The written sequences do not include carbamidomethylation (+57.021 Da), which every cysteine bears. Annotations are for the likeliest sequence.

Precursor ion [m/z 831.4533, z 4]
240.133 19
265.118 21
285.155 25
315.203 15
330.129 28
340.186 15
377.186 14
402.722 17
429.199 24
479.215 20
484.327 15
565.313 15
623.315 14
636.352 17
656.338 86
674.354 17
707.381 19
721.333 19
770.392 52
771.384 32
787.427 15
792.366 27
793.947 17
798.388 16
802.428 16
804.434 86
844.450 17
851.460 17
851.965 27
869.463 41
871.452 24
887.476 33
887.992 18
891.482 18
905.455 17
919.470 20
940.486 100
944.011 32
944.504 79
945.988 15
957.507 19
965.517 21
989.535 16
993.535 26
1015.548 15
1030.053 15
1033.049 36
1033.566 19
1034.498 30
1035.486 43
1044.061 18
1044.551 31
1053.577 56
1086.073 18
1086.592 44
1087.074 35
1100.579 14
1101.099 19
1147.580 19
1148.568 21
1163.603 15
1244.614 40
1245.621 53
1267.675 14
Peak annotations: 285.155 -> int ANV, 315.203 -> y(3)+, 377.186 -> y(7)-NH3++, 479.215 -> b(4)+, 656.338 -> y(6)+, 770.392 -> y(7)+, 851.460 -> b(15)++, 851.965 -> b(15)++ isotope, 869.463 -> y(8)+, 940.486 -> y(9)+, 944.011 -> b(17)++, 993.535 -> b(18)++, 1053.577 -> y(10)+, 1086.073 -> b(20)++
Possible sequences:
#1 LSYDPIKDFKPIANVANVANVIAVNPN(-nh3)FPAK, probability 0.35

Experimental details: The sample was prepared from Cupriavidus metallidurans CH34. Sample conditions: medium: Tris-buffered mineral salt medium with sodium gluconate. Digested with trypsin. Precursors were fragmented using HCD; instrument: Orbitrap Exploris 480.